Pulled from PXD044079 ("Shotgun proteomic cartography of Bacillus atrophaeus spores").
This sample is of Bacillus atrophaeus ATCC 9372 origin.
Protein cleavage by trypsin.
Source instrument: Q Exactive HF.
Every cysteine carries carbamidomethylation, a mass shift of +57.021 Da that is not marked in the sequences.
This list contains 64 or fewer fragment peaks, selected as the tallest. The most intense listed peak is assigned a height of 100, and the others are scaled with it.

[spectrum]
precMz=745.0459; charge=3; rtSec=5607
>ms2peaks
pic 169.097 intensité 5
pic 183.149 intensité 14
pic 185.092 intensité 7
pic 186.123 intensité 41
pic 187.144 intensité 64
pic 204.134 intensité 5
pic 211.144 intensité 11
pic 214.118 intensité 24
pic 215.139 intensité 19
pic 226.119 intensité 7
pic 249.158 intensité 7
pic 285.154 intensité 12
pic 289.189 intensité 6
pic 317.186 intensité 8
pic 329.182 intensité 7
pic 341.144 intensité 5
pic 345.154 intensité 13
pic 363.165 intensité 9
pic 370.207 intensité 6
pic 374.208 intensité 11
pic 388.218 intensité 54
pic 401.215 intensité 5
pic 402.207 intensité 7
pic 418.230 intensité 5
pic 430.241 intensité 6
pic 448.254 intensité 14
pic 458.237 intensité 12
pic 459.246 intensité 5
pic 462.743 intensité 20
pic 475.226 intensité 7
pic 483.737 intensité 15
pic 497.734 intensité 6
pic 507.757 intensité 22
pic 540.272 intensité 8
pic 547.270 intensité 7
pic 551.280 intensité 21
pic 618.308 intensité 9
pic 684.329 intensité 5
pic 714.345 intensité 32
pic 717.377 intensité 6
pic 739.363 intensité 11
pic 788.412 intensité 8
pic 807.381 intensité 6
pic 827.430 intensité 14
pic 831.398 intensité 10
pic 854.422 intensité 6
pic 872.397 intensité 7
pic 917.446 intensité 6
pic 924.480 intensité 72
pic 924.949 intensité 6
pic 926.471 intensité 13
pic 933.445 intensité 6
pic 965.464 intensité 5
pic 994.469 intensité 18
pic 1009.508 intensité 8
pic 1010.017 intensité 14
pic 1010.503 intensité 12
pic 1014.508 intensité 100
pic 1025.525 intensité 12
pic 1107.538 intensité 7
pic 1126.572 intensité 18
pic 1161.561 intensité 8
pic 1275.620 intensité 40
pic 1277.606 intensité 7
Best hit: PQDKNTFYITTPIYYPSGK
Probability correct: 99%
Error: +2.5 ppm
Cleavages seen: 13 of 18
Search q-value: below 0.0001
Organism: Bacillus atrophaeus
Measured neutral mass: 2232.116 Da
Peaks accounted for: 204.134 -> y2, 388.218 -> y4, 551.280 -> y5, 714.345 -> y6, 827.430 -> y7, 924.480 -> y8, 462.743 -> y8++, 1025.525 -> y9, 1126.572 -> y10, 226.119 -> b2, 341.144 -> b3, 684.329 -> b6, 831.398 -> b7, 994.469 -> b8, 497.734 -> b8++, 1107.538 -> b9, 186.123 -> y2-H2O, 370.207 -> y4-H2O, 739.363 -> prec-NH3+++, 345.154 -> int NTF-H2O, 363.165 -> int NTF, 374.208 -> int PIY
Likely interfering peptide: TIGGFPEAVAEAAEK (2+, m/z 745.38): 215.139 -> b2, 329.182 -> b4, 418.230 -> y4, 547.270 -> y5, 618.308 -> y6, 717.377 -> y7, 788.412 -> y8, 1014.508 -> y10, 1275.620 -> y13